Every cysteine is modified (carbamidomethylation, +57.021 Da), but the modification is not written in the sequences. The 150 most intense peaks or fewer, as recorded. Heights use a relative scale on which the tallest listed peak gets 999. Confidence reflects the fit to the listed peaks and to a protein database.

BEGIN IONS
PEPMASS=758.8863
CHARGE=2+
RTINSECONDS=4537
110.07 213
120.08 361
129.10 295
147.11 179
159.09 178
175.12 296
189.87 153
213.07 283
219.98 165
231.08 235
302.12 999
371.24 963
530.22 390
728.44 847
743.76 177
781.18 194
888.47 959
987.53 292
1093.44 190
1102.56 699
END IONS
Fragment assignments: 175.12 = y1, 371.24 = y3, 728.44 = y6, 888.47 = y7, 987.53 = y8, 1102.56 = y9, 231.08 = b2, 302.12 = b3, 530.22 = b5, 213.07 = b2-H2O, 120.08 = F immonium
Proposed peptide: [Delta:H(2)C(2)]-M[Oxidation]GALDVCPFIPVR (confidence 0.85)
PTMs: an acetaldehyde adduct on the N-terminus and oxidation on M1 | Calculated mass: 1515.7578 Da | Share of listed intensity explained: 78% | Backbone bonds with an ion: 8 of 12 | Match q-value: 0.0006 | Taxon: Homo sapiens

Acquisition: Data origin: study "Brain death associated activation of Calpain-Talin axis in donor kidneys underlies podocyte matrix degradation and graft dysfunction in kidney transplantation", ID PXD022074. Species sampled: Homo sapiens. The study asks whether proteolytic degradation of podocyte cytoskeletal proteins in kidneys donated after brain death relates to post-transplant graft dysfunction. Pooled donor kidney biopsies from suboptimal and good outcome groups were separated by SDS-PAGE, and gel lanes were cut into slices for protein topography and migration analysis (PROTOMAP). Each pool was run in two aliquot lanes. The proteins had been digested by trypsin. What were the spectra measured on? Q Exactive HF.